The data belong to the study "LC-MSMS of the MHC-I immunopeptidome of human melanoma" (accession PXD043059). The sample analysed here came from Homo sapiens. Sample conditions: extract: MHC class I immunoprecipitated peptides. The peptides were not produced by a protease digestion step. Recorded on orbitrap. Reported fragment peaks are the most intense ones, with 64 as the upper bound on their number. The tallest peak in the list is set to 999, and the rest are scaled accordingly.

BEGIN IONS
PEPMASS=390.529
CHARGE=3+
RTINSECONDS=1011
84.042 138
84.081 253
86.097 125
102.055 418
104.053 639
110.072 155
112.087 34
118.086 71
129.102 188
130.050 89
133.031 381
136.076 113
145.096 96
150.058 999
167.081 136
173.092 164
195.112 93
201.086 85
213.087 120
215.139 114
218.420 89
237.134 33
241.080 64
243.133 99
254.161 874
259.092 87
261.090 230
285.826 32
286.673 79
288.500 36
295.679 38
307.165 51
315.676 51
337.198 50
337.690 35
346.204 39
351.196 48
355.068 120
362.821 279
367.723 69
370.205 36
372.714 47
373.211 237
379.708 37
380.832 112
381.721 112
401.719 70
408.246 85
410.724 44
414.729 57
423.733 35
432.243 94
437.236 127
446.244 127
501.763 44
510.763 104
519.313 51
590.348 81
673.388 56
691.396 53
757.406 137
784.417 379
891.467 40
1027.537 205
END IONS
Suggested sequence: RPHKATAEEM
Est. probability: 0.99
Modifications: none; Formula: C48H80N16O16S; Monoisotopic mass: 1168.5659 Da; Matched intensity: 59%; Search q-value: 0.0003; Protein: Histone deacetylase 2 (HDAC2, Q92769); Protein's organism: Homo sapiens; Observed mass: 1168.565 Da; Order taken from the database: R1-P2, H3-K4
Assigned peaks: 150.058 [y1]; 254.161 [b2]; 104.053 [imm(M)]; 102.055 [imm(E)]; 84.081 [imm(K-NH3)]; 373.211 [b3-H2O]; 261.090 [y2-H2O]; 173.092 [AT internal]; 110.072 [imm(H)]; 446.244 [b8 2+]; 437.236 [b8-H2O 2+]; 381.721 [b7 2+]; 510.763 [b9 2+]; 145.096 [AT-CO internal]; 259.092 [EE internal]; 201.086 [AE internal]; 590.348 [b5]; 286.673 [b5-H2O 2+]; 241.080 [EE-H2O internal]; 673.388 [b6-H2O]; 691.396 [b6]; 519.313 [b4]; 337.198 [b6-H2O 2+]; 372.714 [b7-H2O 2+]; 501.763 [b9-H2O 2+]; 891.467 [b8]; 346.204 [b6 2+]; 295.679 [b5 2+]; 337.690 [b6-NH3 2+]; 112.087 [imm(R-NH3)]; 237.134 [b2-NH3]